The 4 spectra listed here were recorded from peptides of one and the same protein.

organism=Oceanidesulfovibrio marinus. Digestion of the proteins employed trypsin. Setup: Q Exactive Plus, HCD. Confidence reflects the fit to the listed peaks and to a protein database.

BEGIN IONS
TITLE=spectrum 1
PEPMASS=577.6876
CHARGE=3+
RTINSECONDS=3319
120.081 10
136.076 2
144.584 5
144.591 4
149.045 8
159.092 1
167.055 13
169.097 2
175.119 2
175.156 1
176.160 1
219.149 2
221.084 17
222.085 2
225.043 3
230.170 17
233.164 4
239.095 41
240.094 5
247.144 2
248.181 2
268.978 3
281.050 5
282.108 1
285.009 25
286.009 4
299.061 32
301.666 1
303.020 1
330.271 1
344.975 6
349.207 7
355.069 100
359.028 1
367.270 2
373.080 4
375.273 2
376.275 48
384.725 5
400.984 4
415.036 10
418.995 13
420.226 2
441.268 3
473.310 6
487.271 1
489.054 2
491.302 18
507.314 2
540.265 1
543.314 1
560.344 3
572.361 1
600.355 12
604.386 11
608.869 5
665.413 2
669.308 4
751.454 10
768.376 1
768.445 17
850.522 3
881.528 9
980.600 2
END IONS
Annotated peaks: 376.275 -> y1, 491.302 -> y2, 604.386 -> y3, 751.454 -> y4, 850.522 -> y5, 487.271 -> b3, 600.355 -> b4, 768.445 -> b6, 881.528 -> b7, 980.600 -> b8, 572.361 -> a4, 473.310 -> internal IVFI, 120.081 -> F immonium, 230.170 -> tag ion
Proposed sequence: [TMT6plex]-EAGLPAIVFIN[Deamidated]K[TMT6plex]
Estimated confidence: 99%

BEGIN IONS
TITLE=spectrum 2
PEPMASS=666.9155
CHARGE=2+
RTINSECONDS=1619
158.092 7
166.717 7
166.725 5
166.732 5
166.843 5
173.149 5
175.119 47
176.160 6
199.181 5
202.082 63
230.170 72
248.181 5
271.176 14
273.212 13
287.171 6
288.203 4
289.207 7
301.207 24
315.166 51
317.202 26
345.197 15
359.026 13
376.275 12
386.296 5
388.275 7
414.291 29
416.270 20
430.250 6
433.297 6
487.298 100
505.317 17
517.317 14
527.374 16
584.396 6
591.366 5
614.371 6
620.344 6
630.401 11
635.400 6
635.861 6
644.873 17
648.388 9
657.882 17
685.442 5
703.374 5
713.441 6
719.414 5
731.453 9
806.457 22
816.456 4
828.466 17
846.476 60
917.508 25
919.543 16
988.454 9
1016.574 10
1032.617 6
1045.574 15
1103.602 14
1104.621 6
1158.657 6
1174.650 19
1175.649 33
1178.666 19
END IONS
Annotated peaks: 376.275 -> y1, 433.297 -> y2, 591.366 -> y4, 648.388 -> y5, 806.457 -> y7, 919.543 -> y8, 1032.617 -> y9, 301.207 -> b1, 414.291 -> b2, 527.374 -> b3, 584.396 -> b4, 685.442 -> b5, 416.270 -> y2-NH3, 517.317 -> y3-NH3, 273.212 -> a1, 386.296 -> a2, 230.170 -> tag ion
Proposed sequence: [TMT6plex]-ALIGTGGTGK[TMT6plex]
Estimated confidence: 99%

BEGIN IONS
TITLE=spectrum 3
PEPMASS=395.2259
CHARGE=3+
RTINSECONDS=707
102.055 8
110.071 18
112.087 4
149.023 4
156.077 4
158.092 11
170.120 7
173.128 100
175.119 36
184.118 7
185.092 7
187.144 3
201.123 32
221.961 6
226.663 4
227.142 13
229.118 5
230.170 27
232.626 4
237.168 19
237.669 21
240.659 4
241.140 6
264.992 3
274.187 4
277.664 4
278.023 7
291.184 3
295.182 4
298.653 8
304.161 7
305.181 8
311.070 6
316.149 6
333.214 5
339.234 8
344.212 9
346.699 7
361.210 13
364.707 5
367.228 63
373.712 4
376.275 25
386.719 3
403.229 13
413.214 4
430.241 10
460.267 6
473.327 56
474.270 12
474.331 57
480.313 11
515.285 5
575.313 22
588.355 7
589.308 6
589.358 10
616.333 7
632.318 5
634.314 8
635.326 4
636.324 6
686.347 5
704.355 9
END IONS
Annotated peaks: 175.119 -> y1, 304.161 -> y2, 403.229 -> y3, 474.270 -> y4, 575.313 -> y5, 704.355 -> y6, 367.228 -> b1, 184.118 -> b1^2, 480.313 -> b2, 240.659 -> b2^2, 305.181 -> b3^2, 158.092 -> y1-NH3, 686.347 -> y6-H2O, 346.699 -> b4-H2O^2, 339.234 -> a1, 102.055 -> E immonium, 110.071 -> H immonium, 112.087 -> R-NH3 immonium, 230.170 -> tag ion
Proposed sequence: [TMT6plex]-HIETAVER
Estimated confidence: 99%

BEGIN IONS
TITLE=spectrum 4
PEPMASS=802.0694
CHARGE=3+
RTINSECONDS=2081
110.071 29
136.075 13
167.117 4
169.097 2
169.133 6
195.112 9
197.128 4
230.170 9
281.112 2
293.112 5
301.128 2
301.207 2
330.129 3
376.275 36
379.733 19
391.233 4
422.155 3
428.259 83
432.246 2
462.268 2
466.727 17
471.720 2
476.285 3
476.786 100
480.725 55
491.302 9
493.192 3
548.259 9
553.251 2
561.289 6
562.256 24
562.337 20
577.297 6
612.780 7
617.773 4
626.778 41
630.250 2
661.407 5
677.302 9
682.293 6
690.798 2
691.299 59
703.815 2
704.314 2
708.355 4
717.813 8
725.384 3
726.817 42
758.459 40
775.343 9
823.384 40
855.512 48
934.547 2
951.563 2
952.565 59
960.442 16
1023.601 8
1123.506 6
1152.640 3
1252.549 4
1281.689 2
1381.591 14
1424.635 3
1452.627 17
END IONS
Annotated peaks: 376.275 -> y1, 491.302 -> y2, 562.337 -> y3, 661.407 -> y4, 758.459 -> y5, 379.733 -> y5^2, 855.512 -> y6, 428.259 -> y6^2, 952.565 -> y7, 476.786 -> y7^2, 1023.601 -> y8, 1152.640 -> y9, 1281.689 -> y10, 301.207 -> b1, 432.246 -> b2, 561.289 -> b3, 708.355 -> b4, 823.384 -> b5, 960.442 -> b6, 480.725 -> b6^2, 1123.506 -> b7, 562.256 -> b7^2, 1252.549 -> b8, 626.778 -> b8^2, 1381.591 -> b9, 691.299 -> b9^2, 1452.627 -> b10, 726.817 -> b10^2, 775.343 -> b11^2, 934.547 -> y7-H2O, 471.720 -> b6-H2O^2, 553.251 -> b7-H2O^2, 617.773 -> b8-H2O^2, 682.293 -> b9-H2O^2, 717.813 -> b10-H2O^2, 1424.635 -> a10, 167.117 -> internal PP-CO, 169.097 -> internal AP, 169.133 -> internal PV-CO, 195.112 -> internal PP, 197.128 -> internal PV, 293.112 -> internal YE, 301.128 -> internal HY, 330.129 -> internal EEA, 391.233 -> internal PPPV, 422.155 -> internal YEE, 462.268 -> internal PPPVA, 493.192 -> internal YEEA, 577.297 -> internal PPPVAD, 110.071 -> H immonium, 136.075 -> Y immonium, 230.170 -> tag ion
Proposed sequence: [TMT6plex]-AMEFDHYEEAPPPVADK[TMT6plex]
Estimated confidence: 99%

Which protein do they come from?
Elongation factor G (fusA, A0A6P1ZPD8).

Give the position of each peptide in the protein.
ALIGTGGTGK (12-21), EAGLPAIVFINK (123-134), HIETAVER (448-455), AMEFDHYEEAPPPVADK (660-676).

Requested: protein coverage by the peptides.
The covered part amounts to 47 of 686 residues (7%).